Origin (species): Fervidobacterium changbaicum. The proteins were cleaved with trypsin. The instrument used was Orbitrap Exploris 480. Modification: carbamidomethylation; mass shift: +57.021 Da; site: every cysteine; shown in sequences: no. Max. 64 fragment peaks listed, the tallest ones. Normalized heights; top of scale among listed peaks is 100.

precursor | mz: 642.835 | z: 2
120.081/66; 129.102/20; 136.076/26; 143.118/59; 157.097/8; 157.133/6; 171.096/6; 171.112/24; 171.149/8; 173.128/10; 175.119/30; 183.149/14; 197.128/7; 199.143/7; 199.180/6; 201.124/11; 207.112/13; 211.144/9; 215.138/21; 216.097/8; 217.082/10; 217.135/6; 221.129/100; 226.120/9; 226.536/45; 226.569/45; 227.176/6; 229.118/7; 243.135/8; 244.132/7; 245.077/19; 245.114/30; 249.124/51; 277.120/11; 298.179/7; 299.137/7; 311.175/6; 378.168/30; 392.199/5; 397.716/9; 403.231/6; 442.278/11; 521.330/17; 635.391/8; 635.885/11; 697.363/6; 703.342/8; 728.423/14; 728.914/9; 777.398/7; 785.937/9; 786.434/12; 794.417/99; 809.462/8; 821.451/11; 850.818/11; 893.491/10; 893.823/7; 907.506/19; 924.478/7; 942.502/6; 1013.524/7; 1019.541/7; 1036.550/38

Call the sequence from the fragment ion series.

Precursor m/z 642.835 at 2+ works out to 1283.655 Da neutral mass.

y ladder (C-terminus first), start = water + proton (19.018):
y1 175.119: +156.101 = R
y3 403.231: +228.112 = a gap, perhaps D + L/I, or E + V, or M + P
y5 697.363: +294.132 = perhaps F + F
y6 794.417: +97.054 = P
y7 907.506: +113.089 = L/I
y8 1036.550: +129.044 = E
The last y ion falls 248.11 short of MH+, which corresponds to a gap, perhaps F + T

b ladder from the N-terminus, baseline proton = 1.007:
b2 249.124: +248.117 = a gap, perhaps F + T
b3 378.168: +129.044 = E

Reading, N- to C-terminus: [248.117 Da]ELP[294.132 Da][228.112 Da]R (unresolved stretches are given as masses). L = Leu or Ile.

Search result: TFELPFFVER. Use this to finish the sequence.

TF accounts for the 248.117 gap (calc. 248.116).
FF accounts for the 294.132 gap (calc. 294.137).
VE accounts for the 228.112 gap (calc. 228.111).
The whole peptide comes to 1283.655 Da, against 1283.655 measured.

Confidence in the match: almost certain
Explained peaks: 120.081 immonium F; 175.119 y1+; 183.149 int. LP-CO; 201.124 int. VE-CO; 211.144 int. LP; 215.138 int. EL-CO; 221.129 a2+; 229.118 int. VE; 243.135 int. EL; 249.124 b2+; 277.120 int. FE; 378.168 b3+; 392.199 int. PFF; 397.716 y6++; 403.231 y3+; 697.363 y5+; 777.398 y6-NH3+; 794.417 y6+; 907.506 y7+; 1036.550 y8+